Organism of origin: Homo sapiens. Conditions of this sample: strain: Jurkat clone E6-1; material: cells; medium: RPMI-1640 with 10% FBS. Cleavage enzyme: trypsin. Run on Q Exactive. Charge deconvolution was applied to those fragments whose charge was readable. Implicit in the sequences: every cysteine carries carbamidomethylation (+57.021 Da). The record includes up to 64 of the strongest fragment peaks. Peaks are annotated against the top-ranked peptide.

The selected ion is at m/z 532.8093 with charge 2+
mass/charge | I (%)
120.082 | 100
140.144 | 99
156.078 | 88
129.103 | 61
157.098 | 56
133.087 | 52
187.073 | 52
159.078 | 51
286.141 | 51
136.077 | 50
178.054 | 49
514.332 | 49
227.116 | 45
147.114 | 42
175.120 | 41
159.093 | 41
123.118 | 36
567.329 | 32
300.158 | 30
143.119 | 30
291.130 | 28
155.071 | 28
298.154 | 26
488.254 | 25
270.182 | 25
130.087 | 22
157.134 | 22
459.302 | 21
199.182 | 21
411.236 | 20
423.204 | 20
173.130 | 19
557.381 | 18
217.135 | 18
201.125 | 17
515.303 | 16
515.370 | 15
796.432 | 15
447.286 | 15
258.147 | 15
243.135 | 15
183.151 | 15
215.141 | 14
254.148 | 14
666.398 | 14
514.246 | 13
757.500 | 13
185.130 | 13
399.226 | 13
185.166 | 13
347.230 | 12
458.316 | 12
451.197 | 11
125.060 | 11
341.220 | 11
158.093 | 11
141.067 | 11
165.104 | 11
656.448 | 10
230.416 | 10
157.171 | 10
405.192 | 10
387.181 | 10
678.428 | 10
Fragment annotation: {"129.103": "a_2", "156.078": "y_1", "157.098": "b_2", "227.116": "y_2", "258.147": "a_3", "270.182": "int LVG", "286.141": "b_3", "298.154": "y_3", "300.158": "int GEL", "341.220": "int GVLA", "399.226": "b_4", "411.236": "y_4", "567.329": "y_6", "666.398": "y_7"}
Matches:
- VGELVGVLAAH (0.99)
PTMs: none; Formula: C48H81N13O14; Error: +1.4 ppm; Share of listed intensity explained: 28%; Cleavages seen: 8 of 10; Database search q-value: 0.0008; Protein: Unconventional myosin-Ig (MYO1G, B0I1T2); Precursor neutral mass: 1063.604 Da; Peptide ends: one end was not made by the enzyme